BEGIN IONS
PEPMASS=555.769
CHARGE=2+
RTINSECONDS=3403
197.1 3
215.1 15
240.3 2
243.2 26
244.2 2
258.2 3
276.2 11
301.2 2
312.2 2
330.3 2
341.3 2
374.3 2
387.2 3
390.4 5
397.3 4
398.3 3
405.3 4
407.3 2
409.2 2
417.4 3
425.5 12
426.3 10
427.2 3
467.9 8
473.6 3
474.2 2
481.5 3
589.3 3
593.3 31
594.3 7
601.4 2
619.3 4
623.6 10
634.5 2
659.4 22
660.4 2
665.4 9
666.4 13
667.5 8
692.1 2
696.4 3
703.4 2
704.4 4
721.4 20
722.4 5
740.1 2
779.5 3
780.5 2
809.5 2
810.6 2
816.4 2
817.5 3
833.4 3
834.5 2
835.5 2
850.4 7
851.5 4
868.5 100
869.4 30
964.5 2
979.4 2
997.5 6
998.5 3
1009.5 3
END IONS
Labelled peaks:
mz,ion
276.2,y2
405.3,y3
593.3,y5
721.4,y6
868.5,y7
997.5,y8
243.2,b2
390.4,b3
619.3,b5
964.5,b8
258.2,y2-H2O
387.2,y3-H2O
474.2,y4-H2O
703.4,y6-H2O
704.4,y6-NH3
850.4,y7-H2O
979.4,y8-H2O
601.4,b5-H2O
817.5,b7-H2O
215.1,a2
594.3,y5 13C
722.4,y6 13C
869.4,y7 13C
998.5,y8 13C
Possible peptides:
- LEFQTSEEK	99%
Formula: C48H75N11O19
Theoretical neutral mass: 1109.5241 Da
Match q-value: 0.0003
Taxon: Bdellovibrio bacteriovorus
Measured neutral mass: 1109.523 Da
Residues whose order the peaks leave open: none

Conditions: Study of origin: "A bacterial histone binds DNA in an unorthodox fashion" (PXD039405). Sample conditions: organism: Bdellovibrio bacteriovorus; material: cells; extract: sucrose gradient top fraction (soluble cytosolic proteins); method: LTQ Orbitrap Velos, CID, 120 min stepped gradient. The protein sample was treated with trypsin for digestion. Fragmentation type: CID. MS2 resolution: low (0.5 m/z tolerance).